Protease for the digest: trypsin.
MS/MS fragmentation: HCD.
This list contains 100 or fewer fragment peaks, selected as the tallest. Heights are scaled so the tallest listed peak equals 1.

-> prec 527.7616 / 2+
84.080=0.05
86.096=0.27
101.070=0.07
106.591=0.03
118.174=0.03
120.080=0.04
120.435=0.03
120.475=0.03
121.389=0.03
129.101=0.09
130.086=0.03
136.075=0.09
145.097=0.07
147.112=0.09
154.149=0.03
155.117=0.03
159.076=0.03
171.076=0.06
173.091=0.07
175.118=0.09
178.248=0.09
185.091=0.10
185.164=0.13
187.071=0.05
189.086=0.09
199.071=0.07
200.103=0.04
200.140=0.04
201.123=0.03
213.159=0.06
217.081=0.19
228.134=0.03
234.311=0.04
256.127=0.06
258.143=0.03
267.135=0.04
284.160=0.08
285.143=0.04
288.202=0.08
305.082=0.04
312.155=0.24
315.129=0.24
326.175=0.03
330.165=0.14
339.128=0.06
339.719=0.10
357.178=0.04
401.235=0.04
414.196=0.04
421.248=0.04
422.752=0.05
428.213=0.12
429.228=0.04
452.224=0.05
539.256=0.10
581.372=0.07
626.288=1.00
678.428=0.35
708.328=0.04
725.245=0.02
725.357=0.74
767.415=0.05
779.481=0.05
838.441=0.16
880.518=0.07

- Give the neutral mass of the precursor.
  The calculation (m/z − 1.00728) × 2 returns 1053.509 Da.

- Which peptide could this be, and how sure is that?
  N[+0.9840]TIVSSYNR (98%)

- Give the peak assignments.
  {"175.118": "y1", "452.224": "y3", "539.256": "y4", "626.288": "y5", "725.357": "y6", "838.441": "y7", "217.081": "b2", "330.165": "b3", "429.228": "b4", "708.328": "y6-NH3", "199.071": "b2-H2O", "312.155": "b3-H2O", "189.086": "a2", "401.235": "a4", "185.164": "int(IV-CO)", "213.159": "int(IV)", "86.096": "immonium L/I", "136.075": "immonium Y"}

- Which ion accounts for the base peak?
  Ion y5 is the peak at m/z 626.288: the last 5 residues (SSYNR), charge 1+.

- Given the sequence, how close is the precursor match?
  Expected m/z 527.7618; deviation -0.4 ppm.